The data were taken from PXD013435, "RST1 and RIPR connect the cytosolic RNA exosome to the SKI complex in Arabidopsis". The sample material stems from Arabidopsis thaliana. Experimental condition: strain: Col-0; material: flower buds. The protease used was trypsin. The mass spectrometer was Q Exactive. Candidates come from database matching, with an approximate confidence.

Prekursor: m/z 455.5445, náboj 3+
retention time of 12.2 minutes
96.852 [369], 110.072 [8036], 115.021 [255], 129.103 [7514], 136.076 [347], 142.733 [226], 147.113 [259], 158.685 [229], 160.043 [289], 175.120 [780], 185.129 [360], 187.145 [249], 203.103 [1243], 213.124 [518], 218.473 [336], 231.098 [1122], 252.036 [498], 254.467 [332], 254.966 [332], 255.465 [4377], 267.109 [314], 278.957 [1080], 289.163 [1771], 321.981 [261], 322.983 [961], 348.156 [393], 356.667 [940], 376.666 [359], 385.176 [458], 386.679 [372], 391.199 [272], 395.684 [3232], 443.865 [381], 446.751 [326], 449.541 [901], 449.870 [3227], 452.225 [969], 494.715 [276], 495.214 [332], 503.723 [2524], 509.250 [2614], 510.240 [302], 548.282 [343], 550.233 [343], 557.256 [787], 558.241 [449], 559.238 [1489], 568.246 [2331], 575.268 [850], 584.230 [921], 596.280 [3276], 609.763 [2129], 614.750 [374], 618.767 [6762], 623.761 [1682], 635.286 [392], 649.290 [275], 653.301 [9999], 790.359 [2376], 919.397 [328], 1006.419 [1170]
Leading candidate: KTESEHGSGYGGR - high, 99%
Precursor mass error: +0.0 ppm
Matched intensity: 72%
Backbone bonds with an ion: 11 of 12
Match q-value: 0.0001
Neutral mass: 1363.612 Da
Stretches of unproven order: none
Assignments: 175.12 (y1), 289.16 (y3), 452.23 (y4), 509.25 (y5), 596.28 (y6), 653.30 (y7), 790.36 (y8), 395.68 (y8++), 919.40 (y9), 503.72 (y10++), 568.25 (y11++), 618.77 (y12++), 575.27 (b5), 356.67 (b6++), 385.18 (b7++), 635.29 (y7-H2O), 386.68 (y8-H2O++), 494.72 (y10-H2O++), 495.21 (y10-NH3++), 559.24 (y11-H2O++), 609.76 (y12-H2O++), 213.12 (b2-NH3), 557.26 (b5-H2O), 558.24 (b5-NH3), 348.16 (b6-NH3++), 376.67 (b7-NH3++), 449.54 (prec-H2O+++), 449.87 (prec-NH3+++), 203.10 (int(TE-CO)), 231.10 (int(TE)), 267.11 (int(EH)), 110.07 (imm. H), 136.08 (imm. Y)